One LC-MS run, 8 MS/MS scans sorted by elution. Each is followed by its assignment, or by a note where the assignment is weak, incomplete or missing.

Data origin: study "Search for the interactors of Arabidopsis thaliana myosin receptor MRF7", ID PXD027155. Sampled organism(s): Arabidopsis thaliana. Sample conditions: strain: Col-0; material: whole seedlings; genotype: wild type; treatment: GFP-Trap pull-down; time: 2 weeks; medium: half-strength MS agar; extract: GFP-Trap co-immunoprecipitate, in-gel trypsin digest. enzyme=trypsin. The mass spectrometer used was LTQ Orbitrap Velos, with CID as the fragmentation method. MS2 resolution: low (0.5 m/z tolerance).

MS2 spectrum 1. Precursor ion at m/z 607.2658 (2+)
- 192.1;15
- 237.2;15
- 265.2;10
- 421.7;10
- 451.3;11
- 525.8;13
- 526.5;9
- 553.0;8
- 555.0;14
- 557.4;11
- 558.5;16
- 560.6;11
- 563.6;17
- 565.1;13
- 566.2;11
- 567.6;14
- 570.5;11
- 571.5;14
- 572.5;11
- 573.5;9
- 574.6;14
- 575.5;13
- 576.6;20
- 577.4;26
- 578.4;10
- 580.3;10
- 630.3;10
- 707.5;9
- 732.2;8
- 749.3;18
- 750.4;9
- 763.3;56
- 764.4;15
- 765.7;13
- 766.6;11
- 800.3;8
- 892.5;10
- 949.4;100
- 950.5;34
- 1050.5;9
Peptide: YTGEGESE[Methyl]EAK
Est. probability: 35%
Lower-ranked matches: YTGEGESEE[Methyl]AK [35%]; YTGEGE[Methyl]SEEAK [15%]
The fragments leave the site open.
Annotation (first sequence): 949.4: y9; 763.3: y7; 950.5: y9 iso1; 577.4: y5; 764.4: y7 iso1; 237.2: a2; 525.8: y10++; 451.3: b4; 578.4: y5 iso1; 265.2: b2; 892.5: y8; 1050.5: y10

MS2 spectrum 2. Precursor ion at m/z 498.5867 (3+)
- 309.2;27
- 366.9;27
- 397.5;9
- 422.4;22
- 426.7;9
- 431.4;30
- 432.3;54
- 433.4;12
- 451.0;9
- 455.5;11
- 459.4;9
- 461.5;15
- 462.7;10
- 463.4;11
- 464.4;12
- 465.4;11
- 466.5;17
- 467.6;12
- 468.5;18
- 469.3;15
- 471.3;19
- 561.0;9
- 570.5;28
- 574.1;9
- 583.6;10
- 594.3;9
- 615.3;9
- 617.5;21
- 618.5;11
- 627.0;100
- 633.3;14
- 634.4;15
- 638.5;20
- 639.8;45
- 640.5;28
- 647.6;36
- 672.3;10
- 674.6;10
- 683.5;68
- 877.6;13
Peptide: NTETNATEAKVEGK via the M+2 peak
Est. probability: 45%
Lower-ranked matches: KLFEEGGDWERK [20%]
The evidence is split between these peptides.
Annotation (first sequence): 432.3: y4; 431.4: y8++ or b8++; 366.9: b7++; 422.4: b8-H2O++ or y8-H2O++; 433.4: y4 iso1

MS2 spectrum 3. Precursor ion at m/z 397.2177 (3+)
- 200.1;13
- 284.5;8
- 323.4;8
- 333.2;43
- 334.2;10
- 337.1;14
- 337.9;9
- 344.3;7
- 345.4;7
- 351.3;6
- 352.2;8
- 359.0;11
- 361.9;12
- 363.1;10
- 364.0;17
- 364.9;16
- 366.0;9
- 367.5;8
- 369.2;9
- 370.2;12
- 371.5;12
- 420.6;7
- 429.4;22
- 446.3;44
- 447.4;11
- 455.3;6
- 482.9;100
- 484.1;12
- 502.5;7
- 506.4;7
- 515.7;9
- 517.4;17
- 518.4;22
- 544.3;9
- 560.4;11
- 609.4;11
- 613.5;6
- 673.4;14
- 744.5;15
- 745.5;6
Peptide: KEQC[Propionamide]LALGTR
Est. probability: 40%
Annotation: 446.3: y4; 333.2: y3; 429.4: b7++ or y4-NH3; 517.4: y5; 744.5: b6; 673.4: b5; 447.4: y4 iso1; 560.4: b4; 745.5: b6 iso1; 613.5: y6-NH3

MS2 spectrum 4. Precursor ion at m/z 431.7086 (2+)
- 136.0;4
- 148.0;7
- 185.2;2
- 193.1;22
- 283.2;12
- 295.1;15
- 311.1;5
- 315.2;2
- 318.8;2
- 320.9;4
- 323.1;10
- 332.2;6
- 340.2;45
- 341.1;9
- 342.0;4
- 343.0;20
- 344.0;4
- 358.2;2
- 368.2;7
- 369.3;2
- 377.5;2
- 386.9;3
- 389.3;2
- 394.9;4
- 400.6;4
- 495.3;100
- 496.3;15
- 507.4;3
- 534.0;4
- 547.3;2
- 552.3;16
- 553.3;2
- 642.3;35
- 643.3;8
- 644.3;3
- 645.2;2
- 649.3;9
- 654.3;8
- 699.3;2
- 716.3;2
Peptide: EVNGMNAK
Est. probability: 60%
Lower-ranked matches: YFGSNFK [10%]; EQAAMNAK [5%]
The evidence is split between these peptides.
Annotation (first sequence): 343.0: b3; 332.2: y3; 699.3: b7-NH3

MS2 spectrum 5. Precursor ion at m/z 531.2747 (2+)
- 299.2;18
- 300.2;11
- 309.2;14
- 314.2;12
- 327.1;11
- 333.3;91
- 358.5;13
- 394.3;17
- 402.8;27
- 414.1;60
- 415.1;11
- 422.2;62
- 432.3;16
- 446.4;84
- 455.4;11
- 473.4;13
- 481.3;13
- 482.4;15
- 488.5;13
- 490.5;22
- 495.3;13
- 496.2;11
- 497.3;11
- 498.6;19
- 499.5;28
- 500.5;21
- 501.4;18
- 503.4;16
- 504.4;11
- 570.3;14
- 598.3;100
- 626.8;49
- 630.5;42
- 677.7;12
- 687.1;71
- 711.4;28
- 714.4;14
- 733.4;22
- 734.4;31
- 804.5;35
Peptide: EQC[Propionamide]LALGTR
Est. probability: 90%
Formula: C43H76N14O15S
Annotation: 333.3: y3; 446.4: y4; 414.1: b3-H2O; 630.5: y6; 804.5: y7; 711.4: b6-H2O; 402.8: y7++; 432.3: b3

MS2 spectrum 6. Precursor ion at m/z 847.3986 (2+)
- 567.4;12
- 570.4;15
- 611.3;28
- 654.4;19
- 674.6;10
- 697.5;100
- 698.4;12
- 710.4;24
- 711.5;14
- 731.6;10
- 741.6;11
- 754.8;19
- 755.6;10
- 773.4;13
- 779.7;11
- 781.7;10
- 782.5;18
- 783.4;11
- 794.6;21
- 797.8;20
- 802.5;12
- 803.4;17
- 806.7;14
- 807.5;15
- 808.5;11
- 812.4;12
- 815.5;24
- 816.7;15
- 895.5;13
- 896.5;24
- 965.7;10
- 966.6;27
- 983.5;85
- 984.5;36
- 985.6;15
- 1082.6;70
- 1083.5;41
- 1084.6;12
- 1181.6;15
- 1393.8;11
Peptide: LADPDVVSNQSEYQK via the M+1 peak
Est. probability: 75%
Annotation: 697.5: y12++; 983.5: y8; 1082.6: y9; 1083.5: y9 iso1; 984.5: y8 iso1; 611.3: b6; 710.4: b7; 896.5: y7; 654.4: y5; 754.8: y13++; 782.5: y6; 1181.6: y10; 711.5: b7 iso1; 567.4: y4; 1393.8: y12; 783.4: y6 iso1

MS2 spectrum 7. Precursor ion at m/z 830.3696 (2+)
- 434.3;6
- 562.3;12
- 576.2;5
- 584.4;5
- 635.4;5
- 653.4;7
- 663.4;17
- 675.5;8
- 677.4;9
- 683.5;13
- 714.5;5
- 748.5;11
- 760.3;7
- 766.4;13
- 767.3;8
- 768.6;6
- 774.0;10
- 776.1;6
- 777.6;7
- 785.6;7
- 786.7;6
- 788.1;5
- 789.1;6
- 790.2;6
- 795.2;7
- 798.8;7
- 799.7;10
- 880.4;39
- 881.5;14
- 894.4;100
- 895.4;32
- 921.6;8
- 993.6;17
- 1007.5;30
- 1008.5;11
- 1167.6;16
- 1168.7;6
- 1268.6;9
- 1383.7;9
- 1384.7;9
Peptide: IYDTC[Carbamidomethyl]IGC[Carbamidomethyl]TQC[Propionamide]VR
Est. probability: 70%
Annotation: 894.4: y7; 895.4: y7 iso1; 1007.5: y8; 1167.6: y9; 683.5: y11-H2O++; 766.4: b6; 748.5: b6-H2O; 1008.5: y8 iso1; 774.0: y12++; 1383.7: y11; 1384.7: y11 iso1; 677.4: y5; 1268.6: y10; 767.3: b6 iso1; 653.4: b5; 1168.7: y9 iso1; 635.4: b5-H2O; 584.4: y9++

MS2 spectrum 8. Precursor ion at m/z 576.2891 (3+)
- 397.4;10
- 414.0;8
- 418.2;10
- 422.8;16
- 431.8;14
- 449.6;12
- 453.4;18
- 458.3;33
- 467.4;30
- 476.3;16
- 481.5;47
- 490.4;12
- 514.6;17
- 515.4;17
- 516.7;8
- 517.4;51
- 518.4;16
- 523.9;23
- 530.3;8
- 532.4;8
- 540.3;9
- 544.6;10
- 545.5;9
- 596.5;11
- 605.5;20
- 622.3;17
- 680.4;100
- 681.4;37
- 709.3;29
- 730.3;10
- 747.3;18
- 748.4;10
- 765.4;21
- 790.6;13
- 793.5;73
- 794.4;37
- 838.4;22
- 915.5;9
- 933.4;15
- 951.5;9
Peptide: unknown